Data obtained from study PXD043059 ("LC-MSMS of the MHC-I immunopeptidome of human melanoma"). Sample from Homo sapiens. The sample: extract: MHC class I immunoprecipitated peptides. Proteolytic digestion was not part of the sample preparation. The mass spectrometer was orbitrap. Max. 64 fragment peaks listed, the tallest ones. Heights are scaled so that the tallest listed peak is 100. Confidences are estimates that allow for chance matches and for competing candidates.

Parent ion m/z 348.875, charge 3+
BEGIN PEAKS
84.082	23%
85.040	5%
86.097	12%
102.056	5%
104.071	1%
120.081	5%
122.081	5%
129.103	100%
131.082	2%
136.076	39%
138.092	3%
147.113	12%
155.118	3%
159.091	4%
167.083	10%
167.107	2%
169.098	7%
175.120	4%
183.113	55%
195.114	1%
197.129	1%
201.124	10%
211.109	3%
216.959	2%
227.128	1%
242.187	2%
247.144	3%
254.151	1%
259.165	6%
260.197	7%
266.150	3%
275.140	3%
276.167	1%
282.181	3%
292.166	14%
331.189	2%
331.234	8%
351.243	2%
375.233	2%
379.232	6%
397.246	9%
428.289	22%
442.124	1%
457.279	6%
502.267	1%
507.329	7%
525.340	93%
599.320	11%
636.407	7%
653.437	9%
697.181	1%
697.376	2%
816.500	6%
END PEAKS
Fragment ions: [(84.082, "immonium K-NH3"), (86.097, "immonium L/I"), (129.103, "y1-H2O"), (147.113, "y1"), (195.114, "b3(2+)"), (242.187, "b2"), (260.197, "y2"), (331.234, "y3"), (428.289, "y4"), (599.320, "b5-H2O")]
Top candidate: KLM[+15.9949]IDPALK
Probability correct: 0.90
Modifications: oxidation on M3; Formula: C47H85N11O13S; Calculated monoisotopic mass: 1043.6049 Da; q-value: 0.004; Protein's organism: Homo sapiens